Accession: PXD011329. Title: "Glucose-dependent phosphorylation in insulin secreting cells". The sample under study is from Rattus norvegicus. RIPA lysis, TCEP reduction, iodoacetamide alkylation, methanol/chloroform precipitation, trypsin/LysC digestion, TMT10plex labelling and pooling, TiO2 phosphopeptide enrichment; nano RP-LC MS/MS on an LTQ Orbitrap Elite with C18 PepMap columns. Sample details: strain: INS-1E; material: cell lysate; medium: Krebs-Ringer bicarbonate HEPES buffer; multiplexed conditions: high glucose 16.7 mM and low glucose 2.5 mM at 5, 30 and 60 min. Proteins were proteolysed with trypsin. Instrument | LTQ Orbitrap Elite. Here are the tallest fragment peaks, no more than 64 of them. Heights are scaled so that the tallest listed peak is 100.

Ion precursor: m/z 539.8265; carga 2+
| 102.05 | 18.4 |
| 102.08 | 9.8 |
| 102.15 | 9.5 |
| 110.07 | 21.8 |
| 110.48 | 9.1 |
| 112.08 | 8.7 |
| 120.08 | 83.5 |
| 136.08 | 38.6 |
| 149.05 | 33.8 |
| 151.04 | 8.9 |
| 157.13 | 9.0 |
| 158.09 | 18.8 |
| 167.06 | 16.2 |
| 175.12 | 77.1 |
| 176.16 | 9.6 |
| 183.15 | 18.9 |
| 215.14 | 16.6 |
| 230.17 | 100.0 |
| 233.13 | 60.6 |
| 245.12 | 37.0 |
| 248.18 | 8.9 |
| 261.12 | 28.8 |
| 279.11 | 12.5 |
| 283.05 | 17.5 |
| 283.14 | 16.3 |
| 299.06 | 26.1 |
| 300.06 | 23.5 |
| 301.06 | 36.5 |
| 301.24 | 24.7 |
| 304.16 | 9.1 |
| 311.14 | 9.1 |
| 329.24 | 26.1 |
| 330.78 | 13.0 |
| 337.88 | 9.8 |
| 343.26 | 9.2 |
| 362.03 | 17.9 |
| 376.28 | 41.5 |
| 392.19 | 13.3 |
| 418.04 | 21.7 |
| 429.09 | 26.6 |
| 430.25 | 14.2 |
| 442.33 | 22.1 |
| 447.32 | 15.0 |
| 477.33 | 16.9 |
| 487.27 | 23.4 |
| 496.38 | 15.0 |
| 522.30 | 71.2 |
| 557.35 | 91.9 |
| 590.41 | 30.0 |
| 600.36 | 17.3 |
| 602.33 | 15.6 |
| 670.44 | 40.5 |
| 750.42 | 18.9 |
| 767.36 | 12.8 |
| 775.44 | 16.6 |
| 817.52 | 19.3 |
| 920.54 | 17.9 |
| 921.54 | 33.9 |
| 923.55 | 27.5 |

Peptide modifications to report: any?
Yes. What should be reported: a TMT 6/10/11-plex tag on the N-terminus.

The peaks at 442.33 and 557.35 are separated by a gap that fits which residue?
The observed gap, 115.02, agrees with the residue mass of aspartate (D), 115.03.

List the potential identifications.
1. (tmt)-VLDLFSR [0.95]

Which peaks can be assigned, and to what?
175.12 y1 +R, 522.30 y4 +LFS, 750.42 y6 +LD, 329.24 b1 +(tmt)-V, 442.33 b2 +L, 557.35 b3 +D, 670.44 b4 +L, 817.52 b5 +F, 158.09 y1-NH3, 245.12 y2-NH3, 392.19 y3-NH3, 301.24 a1, 120.08 Imm-F, 230.17 tag ion

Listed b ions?
b1, b2, b3, b4 and b5.

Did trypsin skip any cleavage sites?
There are none.